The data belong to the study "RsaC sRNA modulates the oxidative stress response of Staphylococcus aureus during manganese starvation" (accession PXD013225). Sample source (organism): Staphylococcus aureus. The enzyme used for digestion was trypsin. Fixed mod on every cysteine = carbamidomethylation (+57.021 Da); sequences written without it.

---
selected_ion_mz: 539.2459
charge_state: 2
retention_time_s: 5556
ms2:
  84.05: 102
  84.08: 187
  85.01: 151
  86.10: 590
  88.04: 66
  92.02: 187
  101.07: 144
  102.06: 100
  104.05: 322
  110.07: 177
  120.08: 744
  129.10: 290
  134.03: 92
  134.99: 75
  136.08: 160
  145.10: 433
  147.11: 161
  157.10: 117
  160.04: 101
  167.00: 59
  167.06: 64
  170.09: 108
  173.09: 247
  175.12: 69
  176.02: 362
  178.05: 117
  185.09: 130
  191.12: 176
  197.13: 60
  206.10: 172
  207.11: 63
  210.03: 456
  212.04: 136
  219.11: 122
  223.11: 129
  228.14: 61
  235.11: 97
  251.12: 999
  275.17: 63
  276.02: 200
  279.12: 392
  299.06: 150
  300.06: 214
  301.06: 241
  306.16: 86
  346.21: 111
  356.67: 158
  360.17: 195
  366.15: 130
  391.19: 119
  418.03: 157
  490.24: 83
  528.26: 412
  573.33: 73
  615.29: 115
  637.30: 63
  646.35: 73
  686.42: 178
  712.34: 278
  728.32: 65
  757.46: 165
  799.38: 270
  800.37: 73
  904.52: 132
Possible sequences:
1. MFSPSPAHFG - 99%
Modified residues: none | Formula: C50H68N12O13S | Monoisotopic mass: 1076.4750 Da | Precursor error: +2.1 ppm | Share of listed intensity explained: 38% | Bond coverage: 6 of 9 | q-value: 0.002 | Organism: Staphylococcus aureus | Measured neutral mass: 1076.477 Da | Cleavage: one end was not made by the enzyme | Stretches of unproven order: M1-F2, P6-A7, F9-G10
Interpreted peaks:
251.12  a2
120.08  immonium F
528.26  y5
279.12  b2
104.05  immonium M
712.34  y7
799.38  y8
360.17  y3
110.07  immonium H
356.67  y7²⁺
366.15  b3
223.11  y2
391.19  y8-H2O²⁺
615.29  y6
306.16  int PAH